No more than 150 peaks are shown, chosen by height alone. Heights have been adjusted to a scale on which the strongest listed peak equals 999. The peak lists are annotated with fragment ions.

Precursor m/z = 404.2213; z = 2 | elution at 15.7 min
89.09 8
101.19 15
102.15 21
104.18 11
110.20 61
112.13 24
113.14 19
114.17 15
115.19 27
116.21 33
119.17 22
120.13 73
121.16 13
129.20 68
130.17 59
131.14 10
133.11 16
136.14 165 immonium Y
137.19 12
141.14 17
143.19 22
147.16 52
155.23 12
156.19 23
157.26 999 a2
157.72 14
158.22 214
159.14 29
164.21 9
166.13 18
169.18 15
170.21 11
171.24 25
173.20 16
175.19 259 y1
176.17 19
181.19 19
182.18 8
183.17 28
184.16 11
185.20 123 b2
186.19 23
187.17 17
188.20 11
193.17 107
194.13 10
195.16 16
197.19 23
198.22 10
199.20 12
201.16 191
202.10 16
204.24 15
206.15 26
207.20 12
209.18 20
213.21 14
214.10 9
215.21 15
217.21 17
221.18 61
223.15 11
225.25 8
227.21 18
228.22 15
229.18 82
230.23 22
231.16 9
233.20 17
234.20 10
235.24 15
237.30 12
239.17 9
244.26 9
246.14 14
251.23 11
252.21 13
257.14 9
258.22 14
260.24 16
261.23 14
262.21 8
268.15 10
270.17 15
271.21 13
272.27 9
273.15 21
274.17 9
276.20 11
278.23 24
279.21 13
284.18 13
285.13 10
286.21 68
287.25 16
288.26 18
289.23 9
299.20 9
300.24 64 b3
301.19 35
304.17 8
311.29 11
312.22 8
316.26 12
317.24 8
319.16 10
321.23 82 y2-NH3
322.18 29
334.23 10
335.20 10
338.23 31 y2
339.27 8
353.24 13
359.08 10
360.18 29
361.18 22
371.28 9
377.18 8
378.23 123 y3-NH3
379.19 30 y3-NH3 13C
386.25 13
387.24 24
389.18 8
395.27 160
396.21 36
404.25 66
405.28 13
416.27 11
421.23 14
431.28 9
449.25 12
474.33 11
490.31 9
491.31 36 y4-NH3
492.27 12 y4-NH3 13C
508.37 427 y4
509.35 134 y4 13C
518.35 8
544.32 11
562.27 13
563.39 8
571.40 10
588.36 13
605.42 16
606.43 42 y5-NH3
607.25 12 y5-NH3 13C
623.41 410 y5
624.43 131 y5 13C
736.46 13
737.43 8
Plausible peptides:
* AIDIGYR: firm
Modifications: none | Formula: C36H58N10O11 | Precursor mass error: -0.7 ppm | Bonds covered: 4 of 6 | Neutral mass: 806.428 Da | Residues whose order the peaks leave open: A1-I2, I4-G5

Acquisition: Sample origin: Apis mellifera. Sample conditions: material: hemocytes; extract: cell-surface tryptic shaving peptides. The proteins were cleaved with trypsin. Mass spectrometer Orbitrap Exploris 240, fragmentation HCD. MS2 resolution: low (0.5 m/z tolerance).